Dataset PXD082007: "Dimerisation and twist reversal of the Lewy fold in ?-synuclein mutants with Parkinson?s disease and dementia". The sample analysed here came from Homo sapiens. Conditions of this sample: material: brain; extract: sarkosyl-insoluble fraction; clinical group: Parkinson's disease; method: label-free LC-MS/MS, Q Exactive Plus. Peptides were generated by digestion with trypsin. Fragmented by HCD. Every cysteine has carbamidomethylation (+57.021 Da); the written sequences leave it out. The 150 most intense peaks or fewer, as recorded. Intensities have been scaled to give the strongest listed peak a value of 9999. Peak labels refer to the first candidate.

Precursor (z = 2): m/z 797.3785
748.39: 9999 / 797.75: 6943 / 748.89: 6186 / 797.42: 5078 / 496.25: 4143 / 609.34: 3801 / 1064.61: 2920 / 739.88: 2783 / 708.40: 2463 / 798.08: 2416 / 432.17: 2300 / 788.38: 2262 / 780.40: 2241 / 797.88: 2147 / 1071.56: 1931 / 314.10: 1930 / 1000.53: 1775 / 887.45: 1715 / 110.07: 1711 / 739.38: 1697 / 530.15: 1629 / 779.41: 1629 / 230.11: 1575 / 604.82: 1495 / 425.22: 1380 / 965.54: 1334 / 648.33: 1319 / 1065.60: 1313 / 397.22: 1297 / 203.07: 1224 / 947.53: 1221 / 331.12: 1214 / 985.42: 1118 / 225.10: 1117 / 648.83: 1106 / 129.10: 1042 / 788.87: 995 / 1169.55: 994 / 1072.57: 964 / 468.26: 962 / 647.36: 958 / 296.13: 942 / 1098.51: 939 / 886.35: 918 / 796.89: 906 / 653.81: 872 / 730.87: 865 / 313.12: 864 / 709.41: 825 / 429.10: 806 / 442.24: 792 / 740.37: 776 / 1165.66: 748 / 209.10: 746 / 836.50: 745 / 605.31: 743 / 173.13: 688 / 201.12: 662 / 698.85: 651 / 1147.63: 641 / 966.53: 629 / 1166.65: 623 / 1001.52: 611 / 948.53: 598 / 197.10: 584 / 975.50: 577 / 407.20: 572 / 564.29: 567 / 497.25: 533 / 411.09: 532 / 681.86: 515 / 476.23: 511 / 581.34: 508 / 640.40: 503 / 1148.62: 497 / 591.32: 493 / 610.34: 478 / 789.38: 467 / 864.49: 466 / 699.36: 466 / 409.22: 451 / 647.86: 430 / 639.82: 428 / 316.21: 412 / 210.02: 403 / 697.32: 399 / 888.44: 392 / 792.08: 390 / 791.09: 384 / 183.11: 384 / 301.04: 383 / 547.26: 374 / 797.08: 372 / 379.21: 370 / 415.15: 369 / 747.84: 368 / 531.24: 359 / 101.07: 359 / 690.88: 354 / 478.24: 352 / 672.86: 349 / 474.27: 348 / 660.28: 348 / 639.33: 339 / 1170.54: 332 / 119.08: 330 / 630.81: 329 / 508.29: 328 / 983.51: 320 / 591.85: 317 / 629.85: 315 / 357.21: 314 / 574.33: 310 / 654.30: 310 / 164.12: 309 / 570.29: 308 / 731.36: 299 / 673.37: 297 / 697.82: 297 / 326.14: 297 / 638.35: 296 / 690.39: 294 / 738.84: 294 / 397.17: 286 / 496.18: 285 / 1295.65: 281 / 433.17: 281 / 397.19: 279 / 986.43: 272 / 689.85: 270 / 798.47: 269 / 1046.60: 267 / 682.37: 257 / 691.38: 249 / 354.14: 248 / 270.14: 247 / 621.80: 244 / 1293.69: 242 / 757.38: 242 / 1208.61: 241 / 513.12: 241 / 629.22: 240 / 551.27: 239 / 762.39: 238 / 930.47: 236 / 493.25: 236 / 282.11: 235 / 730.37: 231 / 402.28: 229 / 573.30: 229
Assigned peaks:
101.07 imm(Q)
110.07 imm(H)
173.13 a2+
183.11 b2-H2O+
197.10 internal SH-CO
201.12 b2+
203.07 y2-H3PO4+
209.10 internal HA
225.10 internal SH
230.11 internal TQ
270.14 b3-H2O+
296.13 internal SHA
301.04 y2+
326.14 internal TSH
331.12 y3-H3PO4+
357.21 internal VKE
407.20 b4-H2O+
409.22 internal SHAI
411.09 y3-H2O+
425.22 b4+
429.10 y3+
432.17 y4-H3PO4+
433.17 y4-H3PO4+ iso1
468.26 a5+
474.27 b9-H2O++
478.24 b5-H2O+
496.18 internal VTQS[Phospho]
496.25 b5+
497.25 b5+ iso1
513.12 y4-NH3+
530.15 y4+
531.24 y5-H3PO4+
574.33 b11-H2O++
581.34 a6+
591.32 b6-H2O+
604.82 y11-H3PO4++
605.31 y11-H3PO4++ iso1
609.34 b6+
610.34 b6+ iso1
629.22 y5+
638.35 b12-H2O++
647.36 b12++
647.86 b12++ iso1
648.33 y12-H3PO4++
648.83 y12-H3PO4++ iso1
653.81 y11++
660.28 y6-H3PO4+
681.86 b13-H3PO4++
690.39 b7-H2O+
697.32 y12++
697.82 y12++ iso1
698.85 y13-H3PO4++
699.36 y13-H3PO4++ iso1
708.40 b7+
709.41 b7+ iso1
738.84 y13-H2O++
747.84 y13++
748.39 prec-H3PO4++
748.89 prec-H3PO4++ iso1
788.38 prec-H2O++
788.87 prec-NH3++
836.50 b8+
886.35 y7+
887.45 y8-H3PO4+
947.53 b9-H2O+
948.53 b9-H2O+ iso1
965.54 b9+
985.42 y8+
986.43 y8+ iso1
1000.53 y9-H3PO4+
1046.60 b10-H2O+
1064.61 b10+
1071.56 y10-H3PO4+
1072.57 y10-H3PO4+ iso1
1098.51 y9+
1147.63 b11-H2O+
1148.62 b11-NH3+
1165.66 b11+
1169.55 y10+
1208.61 y11-H3PO4+
1293.69 b12+
1295.65 y12-H3PO4+
Interpretation: VTSHAIVKEVTQS[Phospho]D 0.95
PTMs: phosphorylation on S13
Chemical formula: C64H109N18O27P
Theoretical neutral mass: 1592.7447 Da
Error: -1.4 ppm
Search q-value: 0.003
From protein: Neurofilament medium polypeptide (NEFM, P07197)
Order not fixed by the main ion series: S13-D14